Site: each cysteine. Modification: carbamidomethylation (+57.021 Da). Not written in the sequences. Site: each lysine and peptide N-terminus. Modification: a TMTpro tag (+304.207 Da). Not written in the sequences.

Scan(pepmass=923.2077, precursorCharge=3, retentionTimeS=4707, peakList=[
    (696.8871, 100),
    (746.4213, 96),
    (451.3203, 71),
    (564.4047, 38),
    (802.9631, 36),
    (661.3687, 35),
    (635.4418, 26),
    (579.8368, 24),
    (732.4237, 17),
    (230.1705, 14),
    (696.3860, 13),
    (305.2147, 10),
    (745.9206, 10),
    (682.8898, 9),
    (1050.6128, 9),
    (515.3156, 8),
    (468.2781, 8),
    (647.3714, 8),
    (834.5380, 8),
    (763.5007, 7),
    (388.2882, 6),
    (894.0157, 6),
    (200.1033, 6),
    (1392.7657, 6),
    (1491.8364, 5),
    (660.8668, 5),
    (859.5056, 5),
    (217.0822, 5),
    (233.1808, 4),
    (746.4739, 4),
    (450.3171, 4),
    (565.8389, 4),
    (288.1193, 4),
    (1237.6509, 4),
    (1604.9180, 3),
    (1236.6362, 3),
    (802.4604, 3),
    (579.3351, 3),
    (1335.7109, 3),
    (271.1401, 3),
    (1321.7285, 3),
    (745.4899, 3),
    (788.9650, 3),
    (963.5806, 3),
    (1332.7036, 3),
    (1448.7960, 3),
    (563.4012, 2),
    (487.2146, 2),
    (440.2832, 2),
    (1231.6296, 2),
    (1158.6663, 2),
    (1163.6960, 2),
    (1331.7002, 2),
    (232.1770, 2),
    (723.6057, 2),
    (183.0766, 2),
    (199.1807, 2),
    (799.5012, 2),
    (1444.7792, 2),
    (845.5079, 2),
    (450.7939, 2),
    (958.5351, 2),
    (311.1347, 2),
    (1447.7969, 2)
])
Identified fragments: 451.3203 y1, 564.4047 y2, 635.4418 y3, 763.5007 y4, 834.5380 y5, 963.5806 y6, 1050.6128 y7, 1163.6960 y8, 468.2781 b1, 450.7939 b2^2, 515.3156 b3^2, 1158.6663 b4, 579.8368 b4^2, 1321.7285 b5, 661.3687 b5^2, 1392.7657 b6, 696.8871 b6^2, 1491.8364 b7, 746.4213 b7^2, 1604.9180 b8, 802.9631 b8^2, 859.5056 b9^2, 745.4899 y4-H2O, 746.4739 y4-NH3, 894.0157 b10-H2O^2, 958.5351 b11-H2O^2, 440.2832 a1, 200.1033 int. AQ, 217.0822 int. SE, 271.1401 int. AQA, 288.1193 int. SEA, 305.2147 whole tag
Putative IDs:
#1 YKEEYAVLISEAQAIK - 0.99
Modifications: only the fixed ones
Precursor mass error: +0.8 ppm
Matched intensity: 79%
Bonds covered: 15 of 15
Order taken from the database: none

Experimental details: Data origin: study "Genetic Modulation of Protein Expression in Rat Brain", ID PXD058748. Biological source: Rattus norvegicus. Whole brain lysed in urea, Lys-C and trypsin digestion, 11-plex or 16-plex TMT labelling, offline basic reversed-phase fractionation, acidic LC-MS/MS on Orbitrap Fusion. The peptides result from digestion with trypsin. MS instrument: Orbitrap Fusion | fragmentation: HCD.